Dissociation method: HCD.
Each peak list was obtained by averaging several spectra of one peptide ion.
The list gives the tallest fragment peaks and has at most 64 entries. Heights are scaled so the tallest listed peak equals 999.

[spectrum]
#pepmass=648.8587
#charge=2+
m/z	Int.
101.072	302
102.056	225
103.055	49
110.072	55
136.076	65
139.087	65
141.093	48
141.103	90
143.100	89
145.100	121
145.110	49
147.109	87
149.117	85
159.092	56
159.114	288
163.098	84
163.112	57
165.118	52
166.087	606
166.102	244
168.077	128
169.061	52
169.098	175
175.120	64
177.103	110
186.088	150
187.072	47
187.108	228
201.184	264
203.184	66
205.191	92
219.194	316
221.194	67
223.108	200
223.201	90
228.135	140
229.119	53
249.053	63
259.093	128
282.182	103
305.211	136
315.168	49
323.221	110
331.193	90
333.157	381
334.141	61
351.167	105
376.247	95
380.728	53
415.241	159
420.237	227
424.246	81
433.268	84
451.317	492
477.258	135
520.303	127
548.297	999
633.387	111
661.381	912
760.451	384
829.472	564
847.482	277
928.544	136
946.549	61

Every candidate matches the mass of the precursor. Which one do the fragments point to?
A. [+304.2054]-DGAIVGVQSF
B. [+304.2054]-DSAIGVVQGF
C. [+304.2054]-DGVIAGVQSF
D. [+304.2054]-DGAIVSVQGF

[+304.2054]-DGAIVSVQGF, listed as D. Matching the b and y ions to the spectrum gives 6 for A, 6 for B, 4 for C and 10 for D.

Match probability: 99%
Marked peaks:
- imm Q, 101.072
- int VS-CO, 159.114
- y1, 166.087
- int VS-H2O, 169.098
- int QG, 186.088
- int VS, 187.108
- y2, 223.108
- int VQ, 228.135
- whole tag, 305.211
- int SVQ, 315.168
- y3-H2O, 333.157
- y3-NH3, 334.141
- y3, 351.167
- b1, 420.237
- b2, 477.258
- a3, 520.303
- b3, 548.297
- a4, 633.387
- b4, 661.381
- b5, 760.451
- b6-H2O, 829.472
- b6, 847.482
- b7-H2O, 928.544
- b7, 946.549